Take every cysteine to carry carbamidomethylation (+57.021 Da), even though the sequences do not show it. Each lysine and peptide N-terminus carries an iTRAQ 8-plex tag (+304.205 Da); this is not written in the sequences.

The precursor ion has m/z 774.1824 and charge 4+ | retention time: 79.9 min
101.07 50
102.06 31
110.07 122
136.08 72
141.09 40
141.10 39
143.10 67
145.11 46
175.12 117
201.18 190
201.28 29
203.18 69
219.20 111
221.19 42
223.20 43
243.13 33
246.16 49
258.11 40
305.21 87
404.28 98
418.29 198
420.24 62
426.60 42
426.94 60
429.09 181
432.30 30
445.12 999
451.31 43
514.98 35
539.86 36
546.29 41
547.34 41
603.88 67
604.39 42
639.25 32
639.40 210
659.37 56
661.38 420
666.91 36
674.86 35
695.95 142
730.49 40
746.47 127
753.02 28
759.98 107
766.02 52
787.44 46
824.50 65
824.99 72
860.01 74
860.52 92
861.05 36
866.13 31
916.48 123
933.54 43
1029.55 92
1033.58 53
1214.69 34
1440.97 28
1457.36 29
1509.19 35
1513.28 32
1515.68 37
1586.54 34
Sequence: VLKEQALQEAM[+15.9949]AQLEQLELER, probability 0.99
PTMs: oxidation on M11
Theoretical neutral mass: 3092.7001 Da
Mass error: +0.1 ppm
Share of listed intensity explained: 29%
Bonds covered: 15 of 20
Protein: Switching B-cell complex subunit SWAP70 (Swap70, D3ZRE7)
Location: 526-546
Measured neutral mass: 3092.700 Da
Peak labels:
175.12: y1
546.29: y4
659.37: y5
787.44: y6
916.48: y7
1029.55: y8
404.28: b1
539.86: b4²⁺
603.88: b5²⁺
639.40: b6²⁺
695.95: b7²⁺
759.98: b8²⁺
824.50: b9²⁺
860.01: b10²⁺
933.54: b11²⁺
101.07: Imm-Q
102.06: Imm-E
305.21: cleaved tag
604.39: b5²⁺ iso1
860.52: b10²⁺ iso1

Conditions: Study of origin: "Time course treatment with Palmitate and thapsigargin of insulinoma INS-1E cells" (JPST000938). The specimen is from Rattus rattus. Conditions of this sample: material: INS-1E insulinoma cells; strain: INS-1E. Proteins were digested with trypsin. Instrument: LTQ Orbitrap Velos; fragmentation: HCD.